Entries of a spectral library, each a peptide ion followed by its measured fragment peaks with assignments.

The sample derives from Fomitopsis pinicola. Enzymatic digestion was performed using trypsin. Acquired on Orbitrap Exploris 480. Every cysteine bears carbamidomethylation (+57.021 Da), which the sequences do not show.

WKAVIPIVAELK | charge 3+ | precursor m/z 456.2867
(128.11 100)
(645.34 77)
(226.54 75)
(241.19 48)
(559.35 45) y5
(226.57 40)
(758.41 30)
(260.20 22) y2
(284.17 22)
(646.37 20)
(147.11 19) y1
(129.10 19) y1-18
(300.16 18)
(183.15 17)
(185.16 17)
(223.18 16)
(120.08 16)
(195.19 16)
(211.14 15)
(499.23 15)
(169.10 14)
(460.27 14) y4
(769.48 13) y7
(383.24 13)
(661.32 12)
(171.11 11)
(277.68 11)
(327.20 11)
(582.34 11)
(237.13 10)
(130.09 10) y1-17
(485.29 10) b4
(598.37 10) b5
(266.16 9)
(385.75 9)
(560.34 9)
(385.24 8) y7^2
(251.18 8)
(213.16 8)
(277.18 8)
(199.18 8)
(709.39 7)
(511.29 7)
(285.69 7)
(141.10 7)
(201.09 7)
(198.88 6)
Match confidence: firm

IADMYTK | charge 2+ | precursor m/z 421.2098
(371.70 100)
(226.54 56)
(129.10 40) y1-18
(728.33 36) y6
(157.13 31) a2
(175.12 30)
(136.08 29) imm. Y
(363.19 26)
(344.94 25)
(439.84 22)
(250.95 22)
(248.16 22) y2
(201.12 16)
(307.11 16)
(657.29 15) y5
(377.16 15)
(147.11 15) y1
(411.22 15) y3
(694.40 15)
(173.13 14)
(341.64 14)
(120.08 13)
(185.13 12) b2
(318.11 12) internal-ADM
(327.88 12)
(542.26 12) y4
(404.23 12)
(226.57 11)
(405.22 11)
(413.15 10)
(640.37 10)
(326.89 10)
(822.47 10)
(130.09 9) y1-17
(307.01 9)
(268.96 9)
(197.13 9)
(412.73 9)
(362.95 8)
(685.37 8)
(586.29 8)
(629.33 8)
(628.32 8)
(645.34 8)
(258.65 7)
(484.21 7)
(185.16 7)
(521.25 7)
(228.17 7)
(215.14 7)
(345.83 7)
(742.39 7)
(247.07 7)
(531.29 7)
(187.14 6)
(725.35 6)
(363.68 6)
(169.13 6)
(372.05 6)
(205.80 6)
(533.29 6)
(158.96 6)
(360.20 6)
(169.35 5)
Match confidence: firm

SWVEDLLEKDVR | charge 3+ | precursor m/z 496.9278
(226.56 100)
(226.53 42)
(274.19 27) y2
(199.18 23)
(246.12 22) a2
(506.21 14)
(136.08 14)
(147.08 13)
(344.15 11) internal-VED
(646.35 10) y5
(759.44 10) y6
(120.08 10)
(129.10 10)
(175.12 9) y1
(558.80 8) y9^2
(130.05 8)
(132.08 8)
(227.18 7)
(274.12 7) b2
(352.09 7)
(619.27 7)
(303.82 6)
(436.77 6) y7^2
(145.57 6)
Match confidence: firm